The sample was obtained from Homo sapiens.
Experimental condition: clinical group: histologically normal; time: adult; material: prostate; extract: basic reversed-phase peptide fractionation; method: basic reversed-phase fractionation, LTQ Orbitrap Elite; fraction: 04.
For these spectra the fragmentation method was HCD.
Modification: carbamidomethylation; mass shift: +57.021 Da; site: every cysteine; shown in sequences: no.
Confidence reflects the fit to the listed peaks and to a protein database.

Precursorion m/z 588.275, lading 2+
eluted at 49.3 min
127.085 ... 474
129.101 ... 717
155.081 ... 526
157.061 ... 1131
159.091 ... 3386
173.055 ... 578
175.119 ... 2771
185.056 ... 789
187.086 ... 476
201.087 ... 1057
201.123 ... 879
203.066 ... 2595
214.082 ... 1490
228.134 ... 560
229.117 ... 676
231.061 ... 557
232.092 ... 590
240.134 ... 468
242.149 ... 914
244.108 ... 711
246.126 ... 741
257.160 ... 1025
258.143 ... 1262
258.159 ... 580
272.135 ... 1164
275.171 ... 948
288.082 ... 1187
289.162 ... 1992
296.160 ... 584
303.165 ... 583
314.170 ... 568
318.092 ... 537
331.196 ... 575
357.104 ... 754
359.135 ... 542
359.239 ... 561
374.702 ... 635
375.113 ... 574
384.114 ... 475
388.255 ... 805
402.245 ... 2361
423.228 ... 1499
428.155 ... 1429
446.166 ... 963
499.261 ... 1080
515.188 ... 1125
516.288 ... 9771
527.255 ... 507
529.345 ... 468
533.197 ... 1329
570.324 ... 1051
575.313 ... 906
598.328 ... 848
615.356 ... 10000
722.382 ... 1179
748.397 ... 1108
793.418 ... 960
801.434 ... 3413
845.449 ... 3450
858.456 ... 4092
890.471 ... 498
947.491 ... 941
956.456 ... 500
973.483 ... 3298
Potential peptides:
* SDDGWVNLNR (99%)
PTMs: none
Monoisotopic mass: 1174.5367 Da
Share of listed intensity explained: 60%
Precursor neutral mass: 1174.535 Da
Explained peaks: 175.119 (y1); 289.162 (y2); 402.245 (y3); 516.288 (y4); 615.356 (y5); 801.434 (y6); 858.456 (y7); 973.483 (y8); 203.066 (b2); 318.092 (b3); 375.113 (b4); 272.135 (y2-NH3); 499.261 (y4-NH3); 598.328 (y5-NH3); 956.456 (y8-NH3); 185.056 (b2-H2O); 357.104 (b4-H2O); 173.055 (int DG); 228.134 (int NL); 231.061 (int DD); 244.108 (int GW); 288.082 (int DDG); 359.135 (int DGW); 159.091 (immonium W)